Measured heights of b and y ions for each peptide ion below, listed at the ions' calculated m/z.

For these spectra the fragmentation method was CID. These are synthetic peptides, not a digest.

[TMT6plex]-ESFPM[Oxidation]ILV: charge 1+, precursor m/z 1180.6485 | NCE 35
359.213 40 b(1)+
446.245 130 b(2)+
588.343 140 y(5)+
593.313 769 b(3)+
690.366 60 b(4)+
735.411 30 y(6)+
822.443 20 y(7)+
837.401 160 b(5)+
950.485 639 b(6)+
1063.570 999 b(7)+

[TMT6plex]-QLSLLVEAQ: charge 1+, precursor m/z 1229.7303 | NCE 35
358.229 40 b(1)+
471.313 90 b(2)+
558.345 160 b(3)+
559.309 20 y(5)+
671.429 340 b(4)+
784.513 759 b(5)+
883.581 789 b(6)+
1012.624 999 b(7)+
1083.661 899 b(8)+

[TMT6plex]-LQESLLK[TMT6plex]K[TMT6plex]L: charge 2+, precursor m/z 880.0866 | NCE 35
343.254 190 b(1)+
471.313 220 b(2)+
480.355 30 y(4)++
489.360 240 y(2)+
536.897 20 y(5)++
580.413 160 y(6)++
600.355 370 b(3)+
635.910 210 b(7)++
644.934 60 y(7)++
687.387 250 b(4)+
708.963 260 y(8)++
800.472 829 b(5)+
814.539 999 b(8)++
846.618 420 y(3)+
913.556 290 b(6)+
959.702 330 y(4)+
1072.786 170 y(5)+
1159.818 490 y(6)+
1270.813 300 b(7)+
1288.860 280 y(7)+
1416.919 310 y(8)+

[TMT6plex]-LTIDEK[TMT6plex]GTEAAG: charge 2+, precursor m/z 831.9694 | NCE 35
343.254 100 b(1)+
444.302 60 b(2)+
505.225 30 y(6)+
557.386 80 b(3)+
579.860 90 b(6)++
608.371 80 b(7)++
610.322 10 y(10)++
658.895 330 b(8)++
660.846 539 y(11)++
672.413 460 b(4)+
723.416 500 b(9)++
758.935 549 b(10)++
794.453 999 b(11)++
801.456 110 b(5)+
862.483 90 y(7)+
991.526 270 y(8)+
1106.553 60 y(9)+
1158.714 10 b(6)+
1215.735 10 b(7)+
1219.637 50 y(10)+
1320.684 110 y(11)+

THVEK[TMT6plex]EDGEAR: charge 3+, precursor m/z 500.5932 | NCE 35
175.119 10 y(1)+
239.114 330 b(2)+
246.156 170 y(2)+
338.182 130 b(3)+
338.648 20 y(6)++
412.745 110 b(5)++
432.220 120 y(4)+
467.225 270 b(4)+
477.266 90 b(6)++
517.277 130 y(7)++
534.780 130 b(7)++
547.247 50 y(5)+
563.291 10 b(8)++
581.799 310 y(8)++
627.812 290 b(9)++
631.333 999 y(9)++
663.330 10 b(10)++
676.290 60 y(6)+

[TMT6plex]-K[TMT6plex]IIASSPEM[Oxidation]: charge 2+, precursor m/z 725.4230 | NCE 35
295.096 20 y(2)+
392.149 450 y(3)+
442.820 140 b(4)++
479.181 90 y(4)+
486.336 110 b(5)++
529.852 240 b(6)++
566.213 20 y(5)+
587.428 90 b(1)+
637.250 40 y(6)+
642.900 999 b(8)++
700.512 90 b(2)+
750.334 20 y(7)+
813.596 180 b(3)+
863.418 10 y(8)+
884.633 190 b(4)+
971.665 190 b(5)+
1058.697 579 b(6)+
1284.793 40 b(8)+

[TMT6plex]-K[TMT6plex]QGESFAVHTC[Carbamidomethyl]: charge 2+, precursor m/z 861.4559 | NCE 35
280.096 40 y(2)+
417.155 200 y(3)+
494.795 10 b(5)++
516.224 40 y(4)+
568.245 140 y(10)++
587.261 140 y(5)+
603.848 509 b(7)++
653.382 569 b(8)++
715.487 100 b(2)+
721.911 999 b(9)++
734.329 40 y(6)+
772.508 599 b(3)+
821.361 90 y(7)+
901.551 170 b(4)+
950.404 20 y(8)+
988.583 40 b(5)+
1007.425 30 y(9)+
1135.651 130 b(6)+
1206.688 350 b(7)+
1305.757 819 b(8)+
1442.816 30 b(9)+

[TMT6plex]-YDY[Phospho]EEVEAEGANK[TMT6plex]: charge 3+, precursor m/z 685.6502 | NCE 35
374.214 71 y(5)++
376.276 523 y(1)+
393.234 24 b(1)+
409.732 107 y(6)++
474.253 131 y(7)++
490.319 999 y(2)+
508.260 12 b(2)+
561.356 369 y(3)+
588.309 36 y(9)++
618.377 916 y(4)+
652.830 488 y(10)++
747.420 928 y(5)+
751.290 36 b(3)+
774.345 83 y(11)++
818.457 107 y(6)+
831.859 59 y(12)++
880.333 83 b(4)+
947.500 36 y(7)+
1009.375 285 b(5)+
1108.444 428 b(6)+
1237.486 393 b(7)+
1308.523 107 b(8)+
1437.566 12 b(9)+

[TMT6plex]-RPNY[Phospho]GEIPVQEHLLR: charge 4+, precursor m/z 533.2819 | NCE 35
175.119 50 y(1)+
223.134 20 y(5)+++
269.677 100 y(4)++
288.203 80 y(2)+
299.187 10 b(3)++
331.194 10 y(8)+++
334.198 20 y(5)++
368.889 20 y(9)+++
386.271 60 b(1)+
398.227 30 y(6)++
401.287 170 y(3)+
411.903 20 y(10)+++
420.702 30 b(4)++
430.910 20 y(11)+++
447.761 30 y(7)++
449.213 40 b(5)++
483.324 50 b(2)+
496.288 180 y(8)++
511.920 110 y(12)+++
513.734 669 b(6)++
538.346 120 y(4)+
552.830 10 y(9)++
570.276 999 b(7)++
577.280 140 b(12)+++
582.285 30 y(14)+++
597.367 50 b(3)+
614.975 90 b(13)+++
617.351 10 y(10)++
618.802 100 b(8)++
645.862 20 y(11)++
652.670 60 b(14)+++
667.389 290 y(5)+
668.337 400 b(9)++
732.366 110 b(10)++
795.447 250 y(6)+
796.887 170 b(11)++
872.925 10 y(14)++
894.516 30 y(7)+
991.568 10 y(8)+
1026.461 50 b(6)+
1139.545 70 b(7)+

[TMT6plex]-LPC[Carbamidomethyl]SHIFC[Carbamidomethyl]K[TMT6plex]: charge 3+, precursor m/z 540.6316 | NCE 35
342.191 10 y(3)++
343.254 40 b(1)+
376.276 130 y(1)+
398.733 490 y(4)++
412.718 999 b(5)++
467.263 30 y(5)++
469.260 240 b(6)++
510.779 30 y(6)++
536.306 100 y(2)+
600.338 60 b(3)+
622.810 60 b(8)++
639.320 80 y(8)++
683.375 719 y(3)+
687.370 130 b(4)+
796.459 160 y(4)+
824.429 110 b(5)+

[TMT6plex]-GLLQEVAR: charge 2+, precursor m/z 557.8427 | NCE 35
175.119 170 y(1)+
246.156 30 y(2)+
287.192 110 b(1)+
345.224 430 y(3)+
400.276 230 b(2)+
474.267 80 y(4)+
513.360 350 b(3)+
602.326 100 y(5)+
641.418 320 b(4)+
715.410 210 y(6)+
770.461 999 b(5)+
828.494 90 y(7)+
869.529 400 b(6)+
940.567 390 b(7)+

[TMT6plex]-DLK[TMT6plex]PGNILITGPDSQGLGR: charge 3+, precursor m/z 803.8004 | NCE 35
345.197 150 b(1)+
402.246 50 y(4)+
458.281 50 b(2)+
485.310 75 b(5)++
494.246 50 y(10)++
542.332 575 b(6)++
617.337 899 y(6)+
711.958 999 b(9)++
732.363 50 y(7)+
749.405 50 y(15)++
762.482 375 b(10)++
790.992 125 b(11)++
815.539 150 b(3)+
829.416 400 y(8)+
886.438 674 y(9)+
897.032 325 b(13)++
940.548 25 b(14)++
969.613 50 b(5)+
976.560 100 y(17)++
987.485 974 y(10)+
1004.578 50 b(15)++
1033.088 125 b(16)++
1083.656 50 b(6)+
1089.630 50 b(17)++
1100.569 475 y(11)+
1118.141 100 b(18)++
1196.740 50 b(7)+
1213.654 275 y(12)+
1309.824 50 b(8)+
1326.738 50 y(13)+
1422.908 50 b(9)+
1594.855 125 y(16)+